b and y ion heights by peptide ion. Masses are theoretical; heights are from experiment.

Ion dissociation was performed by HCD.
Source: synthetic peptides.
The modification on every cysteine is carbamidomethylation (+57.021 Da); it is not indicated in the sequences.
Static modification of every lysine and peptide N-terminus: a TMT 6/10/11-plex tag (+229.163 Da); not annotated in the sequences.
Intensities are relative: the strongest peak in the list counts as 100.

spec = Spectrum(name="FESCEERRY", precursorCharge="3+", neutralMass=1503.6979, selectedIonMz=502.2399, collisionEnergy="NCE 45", mass=[182.081,247.645,312.167,338.182,377.239,494.283,500.219,506.281,593.313,753.344,882.386], ab=[41.0,40.0,46.0,22.0,69.0,11.0,27.0,100.0,40.0,18.0,8.0], ann=["y1","y3^2","y4^2","y2","b1","y3","y7^2","b2","b3","b4","b5"])

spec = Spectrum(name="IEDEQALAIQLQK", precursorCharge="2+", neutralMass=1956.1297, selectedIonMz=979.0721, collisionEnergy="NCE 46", mass=[343.254,376.276,472.297,504.334,587.324,617.418,716.366,745.477,844.425,858.561,915.462,929.598,1028.546,1099.583], ab=[50.0,37.0,37.0,19.0,100.0,11.0,43.0,5.0,58.0,2.0,46.0,2.0,18.0,9.0], ann=["b1","y1","b2","y2","b3","y3","b4","y4","b5","y5","b6","y6","b7","b8"])

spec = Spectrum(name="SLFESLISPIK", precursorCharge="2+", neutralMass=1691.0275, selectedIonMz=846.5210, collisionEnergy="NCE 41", mass=[317.202,376.276,430.286,577.355,586.413,673.445,706.397,786.529,793.429,906.513,1019.597,1106.630], ab=[61.0,75.0,59.0,36.0,71.0,60.0,54.0,19.0,100.0,64.0,37.0,27.0], ann=["b1","y1","b2","b3","y3","y4","b4","y5","b5","b6","b7","b8"])

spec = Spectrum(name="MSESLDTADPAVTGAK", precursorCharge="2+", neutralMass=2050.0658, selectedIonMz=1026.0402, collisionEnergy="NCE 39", mass=[361.211,376.276,447.313,448.243,504.334,577.285,605.382,664.317,704.450,775.488,777.401,872.540,892.428,987.567,993.476,1058.604,1064.513,1159.652,1179.540,1274.679,1347.630,1446.698], ab=[29.0,36.0,12.0,18.0,34.0,32.0,49.0,31.0,16.0,5.0,15.0,100.0,55.0,7.0,10.0,5.0,11.0,9.0,69.0,4.0,6.0,3.0], ann=["b1","y1","y2","b2","y3","b3","y4","b4","y5","y6","b5","y7","b6","y8","b7","y9","b8","y10","b9","y11","b11","b12"])

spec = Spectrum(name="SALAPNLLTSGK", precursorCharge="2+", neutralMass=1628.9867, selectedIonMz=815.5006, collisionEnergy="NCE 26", mass=[317.202,376.276,388.239,433.297,501.323,520.329,529.824,565.343,572.361,621.377,669.413,734.461,783.456,847.545,896.540,961.588,1009.624,1058.641,1110.672,1129.678,1242.762,1313.799], ab=[10.0,6.0,20.0,10.0,46.0,13.0,4.0,2.0,100.0,21.0,1.0,13.0,7.0,5.0,10.0,3.0,11.0,84.0,5.0,27.0,9.0,6.0], ann=["b1","y1","b2","y2","b3","y3","y8^2","y9^2","b4","y4","b5","y5","b6","y6","b7","y7","b8","y8","b9","y9","y10","y11"])

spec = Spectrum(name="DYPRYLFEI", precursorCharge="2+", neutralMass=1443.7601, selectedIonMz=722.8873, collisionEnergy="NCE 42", mass=[132.102,345.197,381.211,462.742,508.260,519.284,592.819,605.313,657.340,924.478,937.514,1037.562,1100.578], ab=[8.0,100.0,46.0,9.0,88.0,11.0,10.0,8.0,11.0,4.0,18.0,4.0,61.0], ann=["y1","b1","b4^2","b5^2","b2","b6^2","b7^2","b3","b8^2","b5","y7","b6","y8"])

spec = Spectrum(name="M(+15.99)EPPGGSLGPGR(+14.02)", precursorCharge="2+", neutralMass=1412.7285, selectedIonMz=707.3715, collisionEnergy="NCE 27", mass=[189.135,343.209,377.206,400.230,454.751,506.248,700.354,811.442,908.495,1014.513,1037.537,1071.534,1225.608], ab=[10.0,5.0,20.0,8.0,9.0,89.0,17.0,7.0,100.0,7.0,16.0,8.0,8.0], ann=["y1","y3","b1","y4","y10^2","b2","b4","y9","y10","b8","y11","b9","b11"])